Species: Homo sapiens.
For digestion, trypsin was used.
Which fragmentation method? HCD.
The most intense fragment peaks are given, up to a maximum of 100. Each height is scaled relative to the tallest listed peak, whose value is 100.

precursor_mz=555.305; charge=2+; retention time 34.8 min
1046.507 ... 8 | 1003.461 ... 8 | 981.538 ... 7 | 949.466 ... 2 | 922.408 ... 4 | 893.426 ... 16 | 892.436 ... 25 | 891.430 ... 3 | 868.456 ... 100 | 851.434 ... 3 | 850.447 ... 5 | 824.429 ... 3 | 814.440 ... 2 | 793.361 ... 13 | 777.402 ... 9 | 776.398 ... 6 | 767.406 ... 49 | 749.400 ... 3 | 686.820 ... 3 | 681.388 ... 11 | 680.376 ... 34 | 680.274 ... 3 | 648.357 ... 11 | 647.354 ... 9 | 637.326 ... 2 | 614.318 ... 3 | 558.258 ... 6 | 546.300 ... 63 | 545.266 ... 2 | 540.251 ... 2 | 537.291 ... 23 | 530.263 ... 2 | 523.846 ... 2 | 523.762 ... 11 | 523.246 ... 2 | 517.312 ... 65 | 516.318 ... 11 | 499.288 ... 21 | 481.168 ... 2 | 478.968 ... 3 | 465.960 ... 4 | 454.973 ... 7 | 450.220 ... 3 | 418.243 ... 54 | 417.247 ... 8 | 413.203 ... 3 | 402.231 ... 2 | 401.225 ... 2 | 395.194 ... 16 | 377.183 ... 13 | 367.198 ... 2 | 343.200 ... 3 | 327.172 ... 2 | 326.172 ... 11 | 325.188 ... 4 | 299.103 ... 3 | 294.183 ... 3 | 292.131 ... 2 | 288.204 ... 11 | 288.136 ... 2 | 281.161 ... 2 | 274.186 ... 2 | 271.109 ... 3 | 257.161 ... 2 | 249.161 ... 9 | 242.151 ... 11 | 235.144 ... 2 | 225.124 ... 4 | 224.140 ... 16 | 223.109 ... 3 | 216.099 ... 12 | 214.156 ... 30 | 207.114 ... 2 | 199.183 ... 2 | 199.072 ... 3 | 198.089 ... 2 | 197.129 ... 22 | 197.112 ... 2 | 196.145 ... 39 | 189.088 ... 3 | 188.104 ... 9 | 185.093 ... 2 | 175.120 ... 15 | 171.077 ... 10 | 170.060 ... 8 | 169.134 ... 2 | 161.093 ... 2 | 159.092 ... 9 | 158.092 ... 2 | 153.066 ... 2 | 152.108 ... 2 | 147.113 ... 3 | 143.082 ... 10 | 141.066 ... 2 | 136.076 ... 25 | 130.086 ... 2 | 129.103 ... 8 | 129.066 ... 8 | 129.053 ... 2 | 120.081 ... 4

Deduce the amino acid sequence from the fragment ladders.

With m/z 555.305 and charge 2+, the precursor has a neutral mass of 1108.595 Da.

y series read C-terminus first; origin at water plus a proton (19.018):
y1 175.120: +156.102 = R
y2 274.186: +99.066 = V
y4 418.243: +144.057 = a gap, perhaps G + S
y5 517.312: +99.069 = V
y6 680.376: +163.064 = Y
y7 767.406: +87.030 = S
y8 868.456: +101.050 = T
y9 981.538: +113.082 = L/I
From the end of the y ladder to the whole peptide (MH+): 128.06 = Q

b ladder as read from the N-terminus, with a proton (1.007) as the base:
b2 242.151: +241.144 = a gap, perhaps L/I + Q
b3 343.200: +101.049 = T

These steps get as far as QLTSYV{144.057}VR, leaving the gaps open. Read L as L or I.

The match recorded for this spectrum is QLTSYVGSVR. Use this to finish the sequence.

144.057: GS, 144.053 by calculation
The peptide's calculated mass is 1108.588 Da.

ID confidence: 99%
Matched peaks: 136.076 immonium Y, 158.092 y1-NH3, 161.093 TS-CO internal, 171.077 TS-H2O internal, 175.120 y1, 189.088 TS internal, 214.156 a2, 224.140 b2-H2O, 225.124 b2-NH3, 242.151 b2, 257.161 y2-NH3, 274.186 y2, 325.188 b3-H2O, 326.172 b3-NH3, 343.200 b3, 413.203 b4-NH3, 418.243 y4, 517.312 y5, 546.300 p-H2O++, 680.376 y6, 749.400 y7-H2O, 767.406 y7, 850.447 y8-H2O, 851.434 y8-NH3, 868.456 y8, 981.538 y9